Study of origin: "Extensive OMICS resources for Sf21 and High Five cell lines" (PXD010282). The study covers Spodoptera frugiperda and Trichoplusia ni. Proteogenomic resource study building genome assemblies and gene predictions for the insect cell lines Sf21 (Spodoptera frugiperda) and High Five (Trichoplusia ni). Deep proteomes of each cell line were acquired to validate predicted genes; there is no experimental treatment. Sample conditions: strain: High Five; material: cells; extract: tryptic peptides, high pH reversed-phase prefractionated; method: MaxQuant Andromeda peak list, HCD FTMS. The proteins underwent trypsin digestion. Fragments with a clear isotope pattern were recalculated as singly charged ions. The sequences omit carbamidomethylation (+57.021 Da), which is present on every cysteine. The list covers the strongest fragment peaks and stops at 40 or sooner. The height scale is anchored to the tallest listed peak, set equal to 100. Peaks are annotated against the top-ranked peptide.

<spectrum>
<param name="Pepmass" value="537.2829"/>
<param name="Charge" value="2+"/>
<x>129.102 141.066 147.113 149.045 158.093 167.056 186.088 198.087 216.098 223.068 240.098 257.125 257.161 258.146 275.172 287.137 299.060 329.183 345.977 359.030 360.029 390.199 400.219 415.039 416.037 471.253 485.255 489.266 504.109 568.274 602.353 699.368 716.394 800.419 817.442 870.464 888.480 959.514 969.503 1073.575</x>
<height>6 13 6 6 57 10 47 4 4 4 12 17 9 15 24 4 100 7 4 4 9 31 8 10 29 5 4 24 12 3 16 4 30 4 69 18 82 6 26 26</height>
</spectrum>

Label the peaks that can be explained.
129.10 is y1-H2O, 147.11 is y1, 158.09 is a2, 186.09 is b2, 198.09 is int TN-H2O, 216.10 is int TN, 240.10 is b3-NH3, 257.13 is b3, 257.16 is y2-H2O, 258.15 is y2-NH3, 275.17 is y2, 287.14 is int ATN, 329.18 is int TNL, 390.20 is y3, 400.22 is y7-H2O 2+, 471.25 is y4-H2O, 489.27 is y4, 568.27 is b6-NH3, 602.35 is y5, 699.37 is y6-NH3, 716.39 is y6, 800.42 is y7-NH3, 817.44 is y7, 870.46 is y8-H2O, 888.48 is y8, 959.51 is y9

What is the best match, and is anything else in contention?
NAATNLVDQK
Posterior probability: 99%

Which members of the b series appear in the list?
b2 and b3.

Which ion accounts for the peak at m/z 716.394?
At m/z 716.394: y6, corresponding to the last 6 residues (NLVDQK), charge 1+.